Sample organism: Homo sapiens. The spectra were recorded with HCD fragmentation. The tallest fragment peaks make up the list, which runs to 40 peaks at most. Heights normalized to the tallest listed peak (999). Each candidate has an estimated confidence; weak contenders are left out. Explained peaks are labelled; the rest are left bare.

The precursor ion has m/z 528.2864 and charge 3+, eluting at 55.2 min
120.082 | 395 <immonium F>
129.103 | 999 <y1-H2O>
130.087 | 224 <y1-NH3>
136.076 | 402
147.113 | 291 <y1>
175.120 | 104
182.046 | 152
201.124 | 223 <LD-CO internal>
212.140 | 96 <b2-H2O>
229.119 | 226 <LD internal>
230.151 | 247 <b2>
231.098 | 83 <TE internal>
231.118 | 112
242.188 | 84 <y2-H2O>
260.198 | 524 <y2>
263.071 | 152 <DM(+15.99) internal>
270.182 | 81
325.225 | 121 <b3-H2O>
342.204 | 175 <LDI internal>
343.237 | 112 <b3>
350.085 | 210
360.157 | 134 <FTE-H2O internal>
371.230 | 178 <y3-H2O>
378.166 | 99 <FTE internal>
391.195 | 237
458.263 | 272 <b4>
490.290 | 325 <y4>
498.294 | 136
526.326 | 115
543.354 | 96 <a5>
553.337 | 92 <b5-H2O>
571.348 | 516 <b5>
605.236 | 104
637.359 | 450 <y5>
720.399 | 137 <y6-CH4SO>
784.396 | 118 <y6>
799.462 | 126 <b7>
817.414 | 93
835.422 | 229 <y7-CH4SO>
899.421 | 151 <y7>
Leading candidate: TKLDILDM(+15.99)FTEIK
Probability: 99%
Chemical formula: C71H119N15O23S
Theoretical neutral mass: 1581.8324 Da
Mass error: +3.1 ppm
Source protein: Adenylosuccinate synthetase isozyme 2 (ADSS2, P30520)
Precursor neutral mass: 1581.837 Da
Residues the ladder does not order: T1-K2, T10-E11